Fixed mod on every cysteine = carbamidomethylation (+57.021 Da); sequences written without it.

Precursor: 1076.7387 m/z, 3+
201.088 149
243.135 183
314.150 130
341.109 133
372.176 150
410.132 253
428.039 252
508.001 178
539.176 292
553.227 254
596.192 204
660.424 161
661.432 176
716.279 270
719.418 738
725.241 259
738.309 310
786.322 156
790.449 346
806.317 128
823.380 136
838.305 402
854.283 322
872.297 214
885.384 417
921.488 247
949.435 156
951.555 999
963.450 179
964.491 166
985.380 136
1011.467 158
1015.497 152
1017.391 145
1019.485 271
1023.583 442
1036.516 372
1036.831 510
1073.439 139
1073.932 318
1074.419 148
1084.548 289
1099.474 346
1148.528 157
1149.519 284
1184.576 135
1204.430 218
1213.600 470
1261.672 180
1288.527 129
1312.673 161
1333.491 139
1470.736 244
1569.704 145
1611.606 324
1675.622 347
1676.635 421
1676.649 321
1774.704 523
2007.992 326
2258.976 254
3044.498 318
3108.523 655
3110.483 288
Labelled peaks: 716.279 y5 | 1204.430 y9 | 1333.491 y10 +E | 1675.622 y14 | 838.305 y14++ | 1774.704 y15 +V | 1073.439 y18++ +LEE | 2258.976 y19 +I | 806.317 y14-CH4SO++ | 341.109 b3-H2O | 872.297 b8-H3PO4 | 985.380 b9-H3PO4 | 1073.932 y18++ 13C | 1676.635 y14 13C
First choice: EDNS[Phospho]EGEEILEEVGGDLEEEDDHHM[Oxidation]EF, tentative

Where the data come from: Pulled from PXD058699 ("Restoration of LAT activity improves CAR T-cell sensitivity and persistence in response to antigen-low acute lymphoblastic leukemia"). The sample was prepared from Homo sapiens. Proteins were proteolysed with trypsin. The mass spectrometer used for acquisition was Q Exactive HF-X. Fragments with a clear isotope pattern were recalculated as singly charged ions.